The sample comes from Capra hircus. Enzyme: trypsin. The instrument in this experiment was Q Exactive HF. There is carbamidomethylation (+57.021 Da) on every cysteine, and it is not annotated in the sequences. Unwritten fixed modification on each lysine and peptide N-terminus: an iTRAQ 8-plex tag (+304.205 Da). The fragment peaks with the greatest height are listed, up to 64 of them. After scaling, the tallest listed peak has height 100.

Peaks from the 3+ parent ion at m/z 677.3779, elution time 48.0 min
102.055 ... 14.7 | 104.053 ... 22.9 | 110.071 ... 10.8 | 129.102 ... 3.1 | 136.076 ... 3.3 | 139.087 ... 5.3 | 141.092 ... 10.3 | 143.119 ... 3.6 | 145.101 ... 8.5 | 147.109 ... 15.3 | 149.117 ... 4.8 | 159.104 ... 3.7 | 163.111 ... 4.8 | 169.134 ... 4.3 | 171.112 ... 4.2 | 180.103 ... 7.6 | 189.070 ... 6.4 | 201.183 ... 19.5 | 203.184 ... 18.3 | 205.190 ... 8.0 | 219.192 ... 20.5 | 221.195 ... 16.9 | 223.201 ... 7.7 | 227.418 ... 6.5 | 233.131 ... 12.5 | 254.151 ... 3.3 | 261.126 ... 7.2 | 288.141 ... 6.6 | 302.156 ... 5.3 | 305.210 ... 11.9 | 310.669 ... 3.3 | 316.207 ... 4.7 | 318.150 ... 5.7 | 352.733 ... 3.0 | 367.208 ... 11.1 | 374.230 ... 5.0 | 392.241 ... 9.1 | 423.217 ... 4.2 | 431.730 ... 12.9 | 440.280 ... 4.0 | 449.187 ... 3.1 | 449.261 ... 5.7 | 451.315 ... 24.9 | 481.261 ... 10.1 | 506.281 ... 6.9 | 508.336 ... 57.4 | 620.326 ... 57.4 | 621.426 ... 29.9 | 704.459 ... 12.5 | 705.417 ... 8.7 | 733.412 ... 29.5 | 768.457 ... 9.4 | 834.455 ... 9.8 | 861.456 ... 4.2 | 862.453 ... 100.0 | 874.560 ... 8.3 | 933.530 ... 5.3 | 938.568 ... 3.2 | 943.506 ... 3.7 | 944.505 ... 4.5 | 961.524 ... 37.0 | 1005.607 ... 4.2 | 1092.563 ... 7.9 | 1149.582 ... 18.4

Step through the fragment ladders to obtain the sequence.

The precursor is at m/z 677.3779, its charge is 3+, and its neutral mass is 2029.112 Da.

y-ion series, C-terminus onward, starting at 19.018 (water plus a proton):
y1 451.315: +432.297 = K(+304.21)
y2 508.336: +57.021 = G
y3 621.426: +113.090 = L/I
y4 768.457: +147.031 = M(+15.99)
y6 938.568: +170.111 = a gap that may be A + V, or G + L/I (this step gives no order)
Whole peptide (MH+) minus the last y ion: 1091.55 = an unassigned stretch

For the b series, read from the N-terminus and start from a proton (1.007):
b1 392.241: +391.234 = S with the terminal +304.21
b2 449.261: +57.020 = G
b3 506.281: +57.020 = G
b4 620.326: +114.045 = N
b5 733.412: +113.086 = L/I
b6 862.453: +129.041 = E
b7 961.524: +99.071 = V
b8 1092.563: +131.039 = M
b9 1149.582: +57.019 = G

Across the two ladders, b 1149.582 to the complement of y 768.457: 113.09 = L/I

SGGNLEVMGLM(ox)LGK, calculated mass 2029.116 Da, is the peptide that was matched. The steps do not tell L from I, so the letters chosen there are not shown by the ladders.

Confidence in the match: very strong, 99%
Identified fragments:
- b6, 862.453
- y2, 508.336
- b4, 620.326
- b7, 961.524
- y3, 621.426
- b5, 733.412
- y1, 451.315
- immonium M, 104.053
- b9, 1149.582
- immonium E, 102.055
- internal LM(ox)-CO, 233.131
- y4-CH4SO, 704.459
- intact tag, 305.210
- a6, 834.455
- y4, 768.457
- b1, 392.241
- a5, 705.417
- y6-CH4SO, 874.560
- b8, 1092.563
- internal LM(ox), 261.126
- b3, 506.281
- internal MG, 189.070
- b2, 449.261
- a7, 933.530
- b7-NH3, 944.505
- y7-CH4SO, 1005.607
- internal GL, 171.112
- b7-H2O, 943.506
- internal GL-CO, 143.119
- y6, 938.568
- internal MGLM(ox), 449.187